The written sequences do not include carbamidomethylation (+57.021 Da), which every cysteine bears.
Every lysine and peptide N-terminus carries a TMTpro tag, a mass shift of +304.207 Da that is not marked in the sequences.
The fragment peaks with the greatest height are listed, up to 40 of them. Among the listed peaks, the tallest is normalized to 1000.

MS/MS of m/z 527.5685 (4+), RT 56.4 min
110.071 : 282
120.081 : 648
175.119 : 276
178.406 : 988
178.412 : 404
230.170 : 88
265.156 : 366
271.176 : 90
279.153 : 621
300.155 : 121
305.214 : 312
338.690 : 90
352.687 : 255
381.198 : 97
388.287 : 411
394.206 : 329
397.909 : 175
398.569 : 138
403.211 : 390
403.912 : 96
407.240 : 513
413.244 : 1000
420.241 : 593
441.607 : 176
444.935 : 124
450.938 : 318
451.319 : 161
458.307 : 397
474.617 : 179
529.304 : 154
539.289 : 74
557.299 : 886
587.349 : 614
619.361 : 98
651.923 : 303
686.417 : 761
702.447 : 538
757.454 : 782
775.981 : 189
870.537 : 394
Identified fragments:
175.119: y1 +R
458.307: y4 +AVL
587.349: y5 +E
686.417: y6 +V
757.454: y7 +A
870.537: y8 +L
651.923: y9^2 +K
702.447: y10^2 +T
775.981: y11^2 +F
420.241: b1 +D
557.299: b2 +H
279.153: b2^2
352.687: b3^2 +F
403.211: b4^2 +T
619.361: b5^2 +K
413.244: b5^3
450.938: b6^3 +L
474.617: b7^3 +A
271.176: y2-17
539.289: b2-18
394.206: b4-18^2
529.304: a2
300.155: internal-AVE
110.071: imm. H
120.081: imm. F
305.214: tag ion
Suggested sequence: DHFTKLAVEAVLR, near certain
Formula: C84[13C]14H161N21[15N]4O25
Monoisotopic mass: 2106.2447 Da
Error: +0.1 ppm
Bond coverage: 10 of 12
Species: Homo sapiens
Precursor neutral mass: 2106.245 Da
Stretches of unproven order: A10-L12

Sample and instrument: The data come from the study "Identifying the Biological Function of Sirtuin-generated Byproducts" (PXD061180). Species: Homo sapiens. Conditions of this sample: strain: HCT116; material: cell lysate; extract: soluble fraction after 48-58 °C heat gradient; multiplexed treatments: water control, O-acetyl-ADP-ribose, ADP-ribose, nicotinamide, NAD, AMP (1 mM each). Digestion was done with trypsin. Recorded with HCD fragmentation (instrument: Orbitrap Fusion Lumos).